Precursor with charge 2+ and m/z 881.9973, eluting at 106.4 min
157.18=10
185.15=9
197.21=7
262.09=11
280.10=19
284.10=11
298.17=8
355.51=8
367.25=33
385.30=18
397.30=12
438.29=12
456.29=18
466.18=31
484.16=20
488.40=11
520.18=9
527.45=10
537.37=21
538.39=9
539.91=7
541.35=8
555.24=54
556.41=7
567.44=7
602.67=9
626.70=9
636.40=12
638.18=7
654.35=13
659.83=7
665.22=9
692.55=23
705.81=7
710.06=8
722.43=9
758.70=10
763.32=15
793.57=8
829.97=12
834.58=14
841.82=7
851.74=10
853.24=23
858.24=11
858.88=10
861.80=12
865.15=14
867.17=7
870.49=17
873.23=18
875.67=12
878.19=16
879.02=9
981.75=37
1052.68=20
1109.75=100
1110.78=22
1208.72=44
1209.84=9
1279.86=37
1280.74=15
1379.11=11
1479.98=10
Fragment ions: a2+ or y1-H2O+ (157.18), b2+ (185.15), y2+ (262.09), b3+ (284.10), b4-H2O+ (367.25), b4+ (385.30), a5+ (456.29), b5-H2O+ (466.18), b5+ (484.16), y4+ (488.40), a6+ (527.45), b6-H2O+ (537.37), b6-H2O+ M+1 (538.39), b6+ (555.24), b6+ M+1 (556.41), b7-H2O+ (636.40), b7+ (654.35), y6+ (692.55), y7+ (763.32), y8+ (834.58), precursor-H2O++ (873.23), y9+ (981.75), y10+ (1052.68), y11+ (1109.75), y12+ (1208.72), y12+ M+1 (1209.84), y13+ (1279.86), y13+ M+1 (1280.74), y14+ (1379.11), y15+ (1479.98)
Ranking:
1. SPVTVAVGAFAAGFLLSR	0.99
Mods: none; Chemical formula: C82H131N21O22; Mass error: +1.3 ppm; Explained intensity: 64%; Neutral mass: 1761.980 Da

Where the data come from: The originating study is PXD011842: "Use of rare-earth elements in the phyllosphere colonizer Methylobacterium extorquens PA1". Species sampled: Methylorubrum extorquens PA1. Experimental condition: strain: PA1; material: bacterial cells; setting: in planta (Arabidopsis thaliana phyllosphere). Proteolytic enzyme: trypsin. These are HCD spectra acquired on Orbitrap Fusion. Low-resolution MS/MS; allow 0.5 m/z on fragment masses.